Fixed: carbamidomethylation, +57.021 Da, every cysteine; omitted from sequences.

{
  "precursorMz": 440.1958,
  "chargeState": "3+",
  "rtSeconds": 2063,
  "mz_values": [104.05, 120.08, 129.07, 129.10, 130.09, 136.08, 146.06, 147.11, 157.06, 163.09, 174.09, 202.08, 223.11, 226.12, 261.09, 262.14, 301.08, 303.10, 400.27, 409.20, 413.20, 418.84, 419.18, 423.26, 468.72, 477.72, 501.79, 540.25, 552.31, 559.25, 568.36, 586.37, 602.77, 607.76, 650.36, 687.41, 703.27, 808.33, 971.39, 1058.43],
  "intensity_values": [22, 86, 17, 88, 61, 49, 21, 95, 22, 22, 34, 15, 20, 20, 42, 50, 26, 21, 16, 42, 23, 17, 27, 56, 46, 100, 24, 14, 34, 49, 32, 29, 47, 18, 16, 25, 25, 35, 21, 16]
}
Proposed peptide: NSYEREMFDK (very high)
Modified residues: none | Theoretical neutral mass: 1317.5660 Da | Error: -0.3 ppm | Cleavages seen: 8 of 9 | Observed mass: 1317.566 Da
Explained peaks: 104.05 is immonium M; 120.08 is immonium F; 129.10 is y1-H2O; 130.09 is y1-NH3; 136.08 is immonium Y; 147.11 is y1; 174.09 is a2; 202.08 is b2; 262.14 is y2; 409.20 is y3; 413.20 is y6^2; 468.72 is y7-H2O^2; 477.72 is y7^2; 540.25 is y4; 559.25 is y8^2; 602.77 is y9^2

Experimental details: Sample origin: Homo sapiens. Conditions of this sample: strain: U2OS; treatment: untreated; time: 0 h; extract: His10-SUMO-2 conjugate purification (denaturing). Cleavage enzyme: trypsin. The peptide ions were fragmented by HCD.